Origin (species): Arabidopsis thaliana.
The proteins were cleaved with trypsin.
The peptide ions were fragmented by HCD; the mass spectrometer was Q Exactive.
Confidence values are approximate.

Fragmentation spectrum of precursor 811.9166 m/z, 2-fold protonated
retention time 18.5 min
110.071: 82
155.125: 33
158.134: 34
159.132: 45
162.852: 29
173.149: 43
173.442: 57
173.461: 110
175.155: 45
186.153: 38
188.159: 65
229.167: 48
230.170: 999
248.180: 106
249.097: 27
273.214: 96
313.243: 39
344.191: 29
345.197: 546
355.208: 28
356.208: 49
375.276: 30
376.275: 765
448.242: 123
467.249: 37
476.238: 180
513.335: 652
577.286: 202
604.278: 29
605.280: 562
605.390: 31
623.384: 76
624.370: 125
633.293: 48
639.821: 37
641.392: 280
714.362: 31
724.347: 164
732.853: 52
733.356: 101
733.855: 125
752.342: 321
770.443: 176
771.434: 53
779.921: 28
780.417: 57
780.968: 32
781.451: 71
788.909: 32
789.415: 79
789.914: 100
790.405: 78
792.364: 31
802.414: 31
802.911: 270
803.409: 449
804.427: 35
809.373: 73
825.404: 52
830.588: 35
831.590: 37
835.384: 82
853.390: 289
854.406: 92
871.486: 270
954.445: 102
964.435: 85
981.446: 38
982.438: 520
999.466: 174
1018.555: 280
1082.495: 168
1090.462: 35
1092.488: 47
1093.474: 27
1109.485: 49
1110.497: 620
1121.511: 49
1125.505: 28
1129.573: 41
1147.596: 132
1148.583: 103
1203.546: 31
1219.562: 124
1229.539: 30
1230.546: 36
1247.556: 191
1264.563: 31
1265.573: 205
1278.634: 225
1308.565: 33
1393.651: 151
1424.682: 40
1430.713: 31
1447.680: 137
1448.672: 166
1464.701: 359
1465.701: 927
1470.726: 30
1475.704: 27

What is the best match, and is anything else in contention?
(tmt)-DMEFTEQHK(tmt) 99%

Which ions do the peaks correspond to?
m/z 110.071: imm. H
m/z 230.170: cleaved tag
m/z 345.197: b(1)
m/z 376.275: y(1)
m/z 448.242: a(2)
m/z 476.238: b(2)
m/z 513.335: y(2)
m/z 577.286: a(3)
m/z 605.280: b(3)
m/z 623.384: y(3)-H2O
m/z 624.370: y(3)-NH3
m/z 639.821: y(8)++
m/z 641.392: y(3)
m/z 752.342: b(4)
m/z 802.911: parent-H2O++
m/z 803.409: parent-NH3++
m/z 825.404: a(5)
m/z 835.384: b(5)-H2O
m/z 853.390: b(5)
m/z 871.486: y(5)
m/z 954.445: a(6)
m/z 964.435: b(6)-H2O
m/z 982.438: b(6)
m/z 1018.555: y(6)
m/z 1082.495: a(7)
m/z 1092.488: b(7)-H2O
m/z 1093.474: b(7)-NH3
m/z 1110.497: b(7)
m/z 1147.596: y(7)
m/z 1219.562: a(8)
m/z 1229.539: b(8)-H2O
m/z 1230.546: b(8)-H2O isotope
m/z 1247.556: b(8)
m/z 1278.634: y(8)